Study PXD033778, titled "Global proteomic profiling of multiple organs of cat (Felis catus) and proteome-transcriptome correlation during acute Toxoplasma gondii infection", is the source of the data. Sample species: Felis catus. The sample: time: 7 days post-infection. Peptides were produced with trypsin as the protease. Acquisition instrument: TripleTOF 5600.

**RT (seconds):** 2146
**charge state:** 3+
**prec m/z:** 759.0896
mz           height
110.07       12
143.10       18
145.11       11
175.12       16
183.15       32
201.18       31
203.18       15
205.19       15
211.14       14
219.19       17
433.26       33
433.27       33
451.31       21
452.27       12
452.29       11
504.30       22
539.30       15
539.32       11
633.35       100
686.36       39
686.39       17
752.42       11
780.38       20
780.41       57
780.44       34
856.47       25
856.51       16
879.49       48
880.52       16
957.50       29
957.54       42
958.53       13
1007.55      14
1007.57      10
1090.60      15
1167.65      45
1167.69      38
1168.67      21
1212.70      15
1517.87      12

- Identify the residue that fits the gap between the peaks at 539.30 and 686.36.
  Gap 147.06: phenylalanine (F), residue mass 147.07.

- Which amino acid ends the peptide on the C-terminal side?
  R = arginine.

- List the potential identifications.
  [iTRAQ8plex]-QAEFVQTPITGIFGGHIR
Confidence: 99%

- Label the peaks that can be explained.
  110.07 immonium H, 175.12 y1, 183.15 internal PI-CO, 211.14 internal PI, 433.27 b1, 504.30 b2, 539.30 y5, 633.35 b3, 686.36 y6, 752.42 a4, 780.41 b4, 856.47 y8, 879.49 b5, 957.54 y9, 1007.55 b6, 1090.60 b7-H2O, 1167.65 y11

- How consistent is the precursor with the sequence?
  theoretical_mz=759.0882; error=+1.9 ppm.

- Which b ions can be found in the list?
  b1, b2, b3, b4, b5 and b6.

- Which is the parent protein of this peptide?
  Ubiquitin carboxyl-terminal hydrolase (USP10, A0ABI7WIR1), residues 771 to 788.